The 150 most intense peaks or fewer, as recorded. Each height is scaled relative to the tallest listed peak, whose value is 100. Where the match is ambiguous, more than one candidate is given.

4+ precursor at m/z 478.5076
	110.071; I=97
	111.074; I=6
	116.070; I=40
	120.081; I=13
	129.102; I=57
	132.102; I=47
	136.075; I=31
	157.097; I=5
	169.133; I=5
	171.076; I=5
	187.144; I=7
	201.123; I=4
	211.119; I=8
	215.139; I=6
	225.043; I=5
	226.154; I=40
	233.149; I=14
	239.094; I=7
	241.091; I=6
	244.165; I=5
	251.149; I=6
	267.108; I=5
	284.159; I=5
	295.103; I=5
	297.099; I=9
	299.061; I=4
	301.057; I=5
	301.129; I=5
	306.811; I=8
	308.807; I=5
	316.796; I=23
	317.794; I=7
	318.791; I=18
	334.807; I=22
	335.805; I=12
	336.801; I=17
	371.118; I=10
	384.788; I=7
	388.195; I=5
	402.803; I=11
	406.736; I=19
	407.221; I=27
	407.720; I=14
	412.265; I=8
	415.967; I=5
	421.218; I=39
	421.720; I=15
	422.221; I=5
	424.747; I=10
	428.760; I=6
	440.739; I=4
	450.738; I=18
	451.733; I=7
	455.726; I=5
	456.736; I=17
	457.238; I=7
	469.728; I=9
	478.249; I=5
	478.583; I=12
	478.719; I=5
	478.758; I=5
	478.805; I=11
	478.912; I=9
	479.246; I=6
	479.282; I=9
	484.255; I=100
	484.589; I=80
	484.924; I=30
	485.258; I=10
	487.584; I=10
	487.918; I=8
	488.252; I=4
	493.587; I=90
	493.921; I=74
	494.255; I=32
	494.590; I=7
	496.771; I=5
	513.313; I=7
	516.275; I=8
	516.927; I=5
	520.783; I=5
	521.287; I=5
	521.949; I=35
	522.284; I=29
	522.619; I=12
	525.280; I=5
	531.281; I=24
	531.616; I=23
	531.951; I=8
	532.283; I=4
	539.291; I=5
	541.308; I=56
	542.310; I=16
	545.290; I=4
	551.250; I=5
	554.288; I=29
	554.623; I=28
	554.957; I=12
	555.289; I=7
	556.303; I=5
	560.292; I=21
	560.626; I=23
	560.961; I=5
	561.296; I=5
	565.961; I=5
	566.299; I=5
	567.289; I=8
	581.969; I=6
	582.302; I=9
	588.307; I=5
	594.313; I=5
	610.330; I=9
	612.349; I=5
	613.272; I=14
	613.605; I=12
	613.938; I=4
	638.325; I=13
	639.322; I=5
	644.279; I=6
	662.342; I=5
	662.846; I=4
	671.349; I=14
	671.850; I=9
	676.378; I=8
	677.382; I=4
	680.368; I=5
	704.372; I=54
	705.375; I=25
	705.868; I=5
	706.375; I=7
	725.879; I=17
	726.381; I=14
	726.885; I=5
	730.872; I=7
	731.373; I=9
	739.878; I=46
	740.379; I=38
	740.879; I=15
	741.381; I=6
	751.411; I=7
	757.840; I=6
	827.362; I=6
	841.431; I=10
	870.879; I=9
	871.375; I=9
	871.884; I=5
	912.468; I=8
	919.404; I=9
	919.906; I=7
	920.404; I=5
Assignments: 132.10 -> y1 +L | 233.15 -> y2 +T | 421.72 -> y15++++ | 412.27 -> b4 | 541.31 -> b5 +E | 704.37 -> b6 +Y | 841.43 -> b7 +H | 421.22 -> b7++ | 912.47 -> b8 +A | 456.74 -> b8++ | 520.78 -> b9++ +K | 556.30 -> b10++ +A | 671.35 -> b12++ +TE | 739.88 -> b13++ +H | 493.59 -> b13+++ | 531.28 -> b14+++ +L | 560.29 -> b15+++ +S | 215.14 -> y2-H2O | 211.12 -> b2-NH3 | 662.34 -> b12-H2O++ | 730.87 -> b13-H2O++ | 513.31 -> a5 | 676.38 -> a6 | 201.12 -> int LS | 251.15 -> int HL | 267.11 -> int EH | 301.13 -> int YH | 110.07 -> Imm-H | 136.08 -> Imm-Y | 111.07 -> Imm-H 13C | 457.24 -> b8++ 13C | 493.92 -> b13+++ 13C | 494.26 -> b13+++ 13C2 | 494.59 -> b13+++ 13C3 | 521.29 -> b9++ 13C | 531.62 -> b14+++ 13C | 531.95 -> b14+++ 13C2 | 532.28 -> b14+++ 13C3 | 542.31 -> b5 13C | 560.63 -> b15+++ 13C | 560.96 -> b15+++ 13C2 | 561.30 -> b15+++ 13C3 | 662.85 -> b12-H2O++ 13C | 671.85 -> b12++ 13C | 677.38 -> a6 13C | 705.38 -> b6 13C | 706.38 -> b6 13C2 | 731.37 -> b13-H2O++ 13C | 740.38 -> b13++ 13C | 740.88 -> b13++ 13C2 | 741.38 -> b13++ 13C3
Leading candidate: ARLAEYHAKATEHLSTL 99%
PTMs: none
Chemical formula: C84H135N25O26
Calculated monoisotopic mass: 1910.0010 Da
Explained intensity: 45%
Bond coverage: 13 of 16
Protein match: Apolipoprotein A-I (APOA1, P02647)
Taxon: Homo sapiens
Neutral mass: 1910.001 Da
Order not shown by the fragments: A1-R2, L3-A4, T11-E12

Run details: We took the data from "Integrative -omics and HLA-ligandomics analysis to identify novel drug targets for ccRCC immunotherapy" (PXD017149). The sample under study is from Homo sapiens. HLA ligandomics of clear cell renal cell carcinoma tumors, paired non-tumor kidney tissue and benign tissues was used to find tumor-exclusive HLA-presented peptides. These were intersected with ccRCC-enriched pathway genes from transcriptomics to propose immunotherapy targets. Sample details: material: tumor tissue; clinical group: clear cell renal cell carcinoma; extract: HLA class II peptides (Tü39 and L243 immunoprecipitation). No protease was added before measurement. MS instrument: LTQ Orbitrap | fragmentation: HCD.